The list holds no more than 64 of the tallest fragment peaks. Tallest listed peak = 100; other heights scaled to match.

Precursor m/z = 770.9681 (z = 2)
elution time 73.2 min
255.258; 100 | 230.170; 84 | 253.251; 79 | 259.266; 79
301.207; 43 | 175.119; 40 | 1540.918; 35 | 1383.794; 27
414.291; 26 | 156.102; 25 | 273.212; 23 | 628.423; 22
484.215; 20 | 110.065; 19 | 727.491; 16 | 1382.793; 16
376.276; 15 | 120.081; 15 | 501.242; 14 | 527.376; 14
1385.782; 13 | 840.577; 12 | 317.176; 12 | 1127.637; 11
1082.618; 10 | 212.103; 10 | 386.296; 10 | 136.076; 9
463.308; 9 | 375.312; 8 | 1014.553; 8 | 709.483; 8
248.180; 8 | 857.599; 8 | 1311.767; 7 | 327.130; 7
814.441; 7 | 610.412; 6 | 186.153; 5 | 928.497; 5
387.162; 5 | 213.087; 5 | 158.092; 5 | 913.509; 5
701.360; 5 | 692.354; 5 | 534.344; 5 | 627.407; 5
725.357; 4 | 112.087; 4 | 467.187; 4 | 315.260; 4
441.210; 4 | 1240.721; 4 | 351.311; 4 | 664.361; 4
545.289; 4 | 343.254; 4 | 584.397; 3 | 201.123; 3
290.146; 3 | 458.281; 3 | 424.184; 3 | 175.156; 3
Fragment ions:
m/z 112.087: immonium R-NH3
m/z 158.092: y1-NH3
m/z 175.119: y1
m/z 230.170: cleaved tag
m/z 273.212: a1
m/z 290.146: y2
m/z 301.207: b1
m/z 327.130: internal-PND
m/z 386.296: a2
m/z 387.162: y3-NH3
m/z 414.291: b2
m/z 484.215: y4-NH3
m/z 501.242: y4
m/z 527.376: b3
m/z 610.412: b4-H2O
m/z 628.423: b4
m/z 701.360: y5
m/z 709.483: b5-H2O
m/z 727.491: b5
m/z 814.441: y6
m/z 840.577: b6
m/z 913.509: y7
m/z 1014.553: y8
m/z 1127.637: y9
m/z 1240.721: y10
m/z 1540.918: precursor
Candidate: (tmt)-AILTVLK(lac)PNDR
Reliability: fair
Measured neutral mass: 1539.922 Da

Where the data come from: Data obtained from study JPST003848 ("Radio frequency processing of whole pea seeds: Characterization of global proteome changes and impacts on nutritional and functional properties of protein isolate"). The sample analysed here came from Lathyrus oleraceus subsp. oleraceus. Proteins were digested with trypsin. The spectra were recorded on Q Exactive.